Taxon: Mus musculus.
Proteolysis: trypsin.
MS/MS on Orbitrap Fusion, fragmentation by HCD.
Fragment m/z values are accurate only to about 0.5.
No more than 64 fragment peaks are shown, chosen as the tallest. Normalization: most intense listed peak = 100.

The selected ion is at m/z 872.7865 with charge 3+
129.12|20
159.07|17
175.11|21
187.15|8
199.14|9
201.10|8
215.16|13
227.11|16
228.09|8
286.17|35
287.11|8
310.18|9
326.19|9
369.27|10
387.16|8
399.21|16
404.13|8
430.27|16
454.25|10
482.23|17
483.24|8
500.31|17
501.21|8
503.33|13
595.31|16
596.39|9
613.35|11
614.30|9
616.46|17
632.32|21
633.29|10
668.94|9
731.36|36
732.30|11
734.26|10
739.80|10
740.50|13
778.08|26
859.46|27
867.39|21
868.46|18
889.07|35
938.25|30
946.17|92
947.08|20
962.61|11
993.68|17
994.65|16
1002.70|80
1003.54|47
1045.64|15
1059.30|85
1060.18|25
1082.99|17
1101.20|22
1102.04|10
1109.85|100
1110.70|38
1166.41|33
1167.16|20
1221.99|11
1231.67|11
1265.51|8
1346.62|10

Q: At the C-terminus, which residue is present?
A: R, arginine.

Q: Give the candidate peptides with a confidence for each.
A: GDILTLLNSTNKDWWKVEVNDR
Posterior probability: 99%
Not ruled out: none

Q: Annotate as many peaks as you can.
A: 159.07 (imm W) | 175.11 (y1) | 286.17 (b3) | 387.16 (y3-NH3) | 399.21 (b4) | 404.13 (y3) | 430.27 (y7++) | 482.23 (b5-H2O) | 500.31 (b5) | 501.21 (b5 M+1) | 503.33 (y4) | 595.31 (b6-H2O) | 613.35 (b6) | 616.46 (y9++) | 632.32 (y5) | 633.29 (y5 M+1) | 668.94 (y16+++) | 731.36 (y6) | 732.30 (y6 M+1) | 859.46 (y7) | 889.07 (y14++) | 946.17 (y15++) | 1002.70 (y16++) | 1045.64 (y8) | 1059.30 (y17++) | 1109.85 (y18++) | 1166.41 (y19++) | 1231.67 (y9) | 1346.62 (y10)

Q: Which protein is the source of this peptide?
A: Spectrin alpha chain, non-erythrocytic 1 (Sptan1, P16546), residues 991 to 1012.

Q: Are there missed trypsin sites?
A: Missed after K12 and K16; count 2.